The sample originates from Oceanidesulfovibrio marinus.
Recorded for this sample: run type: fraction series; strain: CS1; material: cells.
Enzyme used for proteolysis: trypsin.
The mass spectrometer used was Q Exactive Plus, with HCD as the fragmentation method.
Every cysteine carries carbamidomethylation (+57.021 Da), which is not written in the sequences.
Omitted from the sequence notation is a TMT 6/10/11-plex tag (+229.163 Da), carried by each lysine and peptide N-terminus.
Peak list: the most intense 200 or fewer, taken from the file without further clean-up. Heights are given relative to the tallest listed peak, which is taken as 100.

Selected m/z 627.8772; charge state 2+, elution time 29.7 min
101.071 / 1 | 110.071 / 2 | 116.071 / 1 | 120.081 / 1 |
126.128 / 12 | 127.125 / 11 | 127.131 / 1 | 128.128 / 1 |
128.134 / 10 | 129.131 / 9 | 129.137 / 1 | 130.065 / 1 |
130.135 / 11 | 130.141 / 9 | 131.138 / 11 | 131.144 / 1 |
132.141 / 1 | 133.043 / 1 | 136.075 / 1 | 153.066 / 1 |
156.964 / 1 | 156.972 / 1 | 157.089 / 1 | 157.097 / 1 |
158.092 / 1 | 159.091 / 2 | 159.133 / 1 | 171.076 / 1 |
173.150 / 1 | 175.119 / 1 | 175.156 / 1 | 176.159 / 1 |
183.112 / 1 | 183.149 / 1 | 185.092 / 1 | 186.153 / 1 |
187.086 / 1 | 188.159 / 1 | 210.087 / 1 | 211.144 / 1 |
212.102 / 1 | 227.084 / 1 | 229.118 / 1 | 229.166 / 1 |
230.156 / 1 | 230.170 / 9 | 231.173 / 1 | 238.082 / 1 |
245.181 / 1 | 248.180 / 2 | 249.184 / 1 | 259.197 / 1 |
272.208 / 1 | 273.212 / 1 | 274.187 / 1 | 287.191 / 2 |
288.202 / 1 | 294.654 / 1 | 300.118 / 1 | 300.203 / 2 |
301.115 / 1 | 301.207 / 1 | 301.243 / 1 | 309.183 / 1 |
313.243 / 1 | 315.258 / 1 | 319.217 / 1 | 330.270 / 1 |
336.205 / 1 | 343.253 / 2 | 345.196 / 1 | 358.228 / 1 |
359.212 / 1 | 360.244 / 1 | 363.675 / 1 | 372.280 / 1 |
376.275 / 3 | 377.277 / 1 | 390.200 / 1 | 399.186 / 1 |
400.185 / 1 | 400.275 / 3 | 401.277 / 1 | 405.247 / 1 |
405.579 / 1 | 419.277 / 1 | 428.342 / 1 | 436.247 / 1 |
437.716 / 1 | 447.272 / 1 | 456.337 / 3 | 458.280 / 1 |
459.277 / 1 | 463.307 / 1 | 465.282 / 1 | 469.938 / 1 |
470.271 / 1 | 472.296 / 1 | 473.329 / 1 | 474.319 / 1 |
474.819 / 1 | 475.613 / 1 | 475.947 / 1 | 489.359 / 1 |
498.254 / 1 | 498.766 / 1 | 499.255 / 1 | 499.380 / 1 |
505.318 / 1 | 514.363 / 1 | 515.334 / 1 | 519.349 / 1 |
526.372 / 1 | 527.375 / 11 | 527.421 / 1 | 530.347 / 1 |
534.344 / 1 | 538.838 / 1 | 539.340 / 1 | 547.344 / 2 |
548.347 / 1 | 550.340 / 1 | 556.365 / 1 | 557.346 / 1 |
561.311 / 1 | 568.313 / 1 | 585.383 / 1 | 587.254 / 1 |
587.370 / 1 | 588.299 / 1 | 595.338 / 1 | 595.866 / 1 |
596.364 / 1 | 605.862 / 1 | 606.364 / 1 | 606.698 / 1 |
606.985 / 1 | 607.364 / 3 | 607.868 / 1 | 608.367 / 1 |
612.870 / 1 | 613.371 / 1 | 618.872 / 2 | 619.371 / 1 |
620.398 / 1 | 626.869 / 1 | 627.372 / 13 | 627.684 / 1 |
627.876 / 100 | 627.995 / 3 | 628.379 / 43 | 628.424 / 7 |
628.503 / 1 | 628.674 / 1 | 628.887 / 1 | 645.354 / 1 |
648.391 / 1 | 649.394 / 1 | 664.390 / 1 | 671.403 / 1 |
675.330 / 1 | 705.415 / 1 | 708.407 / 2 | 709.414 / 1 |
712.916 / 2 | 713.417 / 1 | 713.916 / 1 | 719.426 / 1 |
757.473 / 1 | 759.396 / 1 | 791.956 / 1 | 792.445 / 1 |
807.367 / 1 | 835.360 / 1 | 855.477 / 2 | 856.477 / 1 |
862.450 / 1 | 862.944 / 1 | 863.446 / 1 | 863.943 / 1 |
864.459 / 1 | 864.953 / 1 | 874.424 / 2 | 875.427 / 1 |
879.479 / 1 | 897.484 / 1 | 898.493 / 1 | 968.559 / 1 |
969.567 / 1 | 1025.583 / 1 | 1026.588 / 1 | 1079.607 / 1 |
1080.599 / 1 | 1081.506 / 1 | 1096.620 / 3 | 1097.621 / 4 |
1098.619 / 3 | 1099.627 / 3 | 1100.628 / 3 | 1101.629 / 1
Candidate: GLFTGSSK (prob. 99%)
Modifications: only the fixed ones | Calculated monoisotopic mass: 1253.7385 Da | Intensity explained: 68% | Cleavages seen: 7 of 7 | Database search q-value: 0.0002 | Order taken from the database: none
Labelled peaks: 376.275 y1 +K; 463.307 y2 +S; 550.340 y3 +S; 607.364 y4 +G; 708.407 y5 +T; 855.477 y6 +F; 968.559 y7 +L; 287.191 b1 +G; 400.275 b2 +L; 547.344 b3 +F; 648.391 b4 +T; 705.415 b5 +G; 792.445 b6 +S; 879.479 b7 +S; 259.197 a1; 372.280 a2; 519.349 a3; 620.398 a4; 618.872 parent-H2O++; 627.876 parent++; 120.081 imm F; 230.170 intact tag; 126.128 tag reporter; 127.125 tag reporter; 127.131 tag reporter; 128.128 tag reporter; 128.134 tag reporter; 129.131 tag reporter; 129.137 tag reporter; 130.135 tag reporter; 130.141 tag reporter; 131.138 tag reporter; 131.144 tag reporter; 132.141 tag reporter isotope; 231.173 intact tag isotope; 377.277 y1 isotope; 401.277 b2 isotope; 548.347 b3 isotope; 608.367 y4 isotope; 619.371 parent-H2O++ isotope; 628.379 parent++ isotope; 649.394 b4 isotope; 709.414 y5 isotope; 856.477 y6 isotope; 969.567 y7 isotope